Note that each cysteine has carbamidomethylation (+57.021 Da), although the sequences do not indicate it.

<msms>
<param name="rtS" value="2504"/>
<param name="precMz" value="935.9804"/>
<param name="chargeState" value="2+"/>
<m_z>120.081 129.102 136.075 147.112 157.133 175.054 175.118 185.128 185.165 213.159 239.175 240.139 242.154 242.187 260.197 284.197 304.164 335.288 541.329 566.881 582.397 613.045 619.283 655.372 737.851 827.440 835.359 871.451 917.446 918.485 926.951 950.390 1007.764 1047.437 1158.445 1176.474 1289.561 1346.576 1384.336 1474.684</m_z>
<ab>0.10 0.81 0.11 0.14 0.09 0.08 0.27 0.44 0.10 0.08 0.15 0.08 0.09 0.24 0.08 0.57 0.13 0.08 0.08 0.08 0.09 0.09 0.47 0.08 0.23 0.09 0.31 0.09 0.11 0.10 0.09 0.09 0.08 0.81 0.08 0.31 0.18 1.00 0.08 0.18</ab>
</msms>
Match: LAVLKGLEPDTDWEER [99%]
Mods: none
Share of listed intensity explained: 67%
Neutral mass: 1869.946 Da
Assignments: 175.12 = y1 | 304.16 = y2 | 619.28 = y4 | 835.36 = y6 | 950.39 = y7 | 1047.44 = y8 | 1176.47 = y9 | 1289.56 = y10 | 1346.58 = y11 | 1474.68 = y12 | 737.85 = y12²⁺ | 185.13 = b2 | 284.20 = b3 | 582.40 = b6 | 157.13 = a2 | 185.17 = internal VL-CO | 213.16 = internal VL | 242.19 = internal LK

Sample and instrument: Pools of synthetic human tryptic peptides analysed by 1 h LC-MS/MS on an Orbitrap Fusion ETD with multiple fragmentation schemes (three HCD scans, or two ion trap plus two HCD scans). Recorded for this sample: run type: standard. MS2 fragmentation method: HCD. Source: synthetic peptides.